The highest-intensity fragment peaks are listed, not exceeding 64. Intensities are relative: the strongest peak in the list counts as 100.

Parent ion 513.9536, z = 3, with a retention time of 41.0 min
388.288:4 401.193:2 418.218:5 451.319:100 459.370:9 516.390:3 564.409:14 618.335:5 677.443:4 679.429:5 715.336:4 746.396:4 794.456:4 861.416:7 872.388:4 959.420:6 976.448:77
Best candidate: NFRLSQDDIK(tmtpro)
Match probability: 0.99
Mass error: +0.8 ppm | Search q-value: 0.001 | Measured neutral mass: 1538.839 Da | Stretches of unproven order: N1-R3, L4-S5
Annotated peaks: 401.193: b3-NH3; 418.218: b3; 451.319: y1; 564.409: y2; 618.335: b5; 679.429: y3; 746.396: b6; 794.456: y4; 861.416: b7; 959.420: b8-NH3; 976.448: b8

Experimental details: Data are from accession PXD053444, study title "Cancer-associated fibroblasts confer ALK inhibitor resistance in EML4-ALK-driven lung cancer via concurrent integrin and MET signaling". The biological source of the sample is Homo sapiens. Sample conditions: run type: fraction series; extract: whole proteome (no phospho-enrichment); tmt channels: vehicle (DMSO) or ALK inhibitor (AL1), monoculture or coculture with fibroblasts, 4 replicates each; fraction: 09. For digestion, trypsin was used. The data come from Q Exactive.